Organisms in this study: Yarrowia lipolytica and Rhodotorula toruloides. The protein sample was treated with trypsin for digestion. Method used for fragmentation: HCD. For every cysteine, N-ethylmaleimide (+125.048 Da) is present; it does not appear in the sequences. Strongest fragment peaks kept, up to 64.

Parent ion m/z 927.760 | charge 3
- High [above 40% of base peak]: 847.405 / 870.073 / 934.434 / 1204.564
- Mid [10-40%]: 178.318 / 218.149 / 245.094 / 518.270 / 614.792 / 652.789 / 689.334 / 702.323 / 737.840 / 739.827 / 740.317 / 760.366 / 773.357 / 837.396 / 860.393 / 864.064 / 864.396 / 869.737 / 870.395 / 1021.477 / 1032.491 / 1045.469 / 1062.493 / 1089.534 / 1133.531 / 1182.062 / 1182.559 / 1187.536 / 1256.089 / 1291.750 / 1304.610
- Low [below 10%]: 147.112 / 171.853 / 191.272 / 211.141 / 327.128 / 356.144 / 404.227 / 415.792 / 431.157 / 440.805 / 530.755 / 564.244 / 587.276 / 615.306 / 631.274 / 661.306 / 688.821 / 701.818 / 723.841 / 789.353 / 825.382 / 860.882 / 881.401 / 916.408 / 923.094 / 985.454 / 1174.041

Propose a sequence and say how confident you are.
1) SSPM(ox)GELFRPDNMVAAQSSAGNNWAK 0.99

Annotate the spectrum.
147.11: y1, 218.15: y2, 404.23: y3, 518.27: y4, 689.33: y6, 760.37: y7, 847.41: y8, 934.43: y9, 1062.49: y10, 1133.53: y11, 1204.56: y12, 1032.49: y19(2+), 1182.06: y22(2+), 869.74: y24(3+), 1021.48: b9, 739.83: b13(2+), 789.35: b14(2+), 860.39: b16(2+), 1045.47: y10-NH3, 1187.54: y12-NH3, 245.09: int(PM(ox)), 327.13: int(PDN), 431.16: int(PM(ox)GE), 1182.56: y22(2+)+i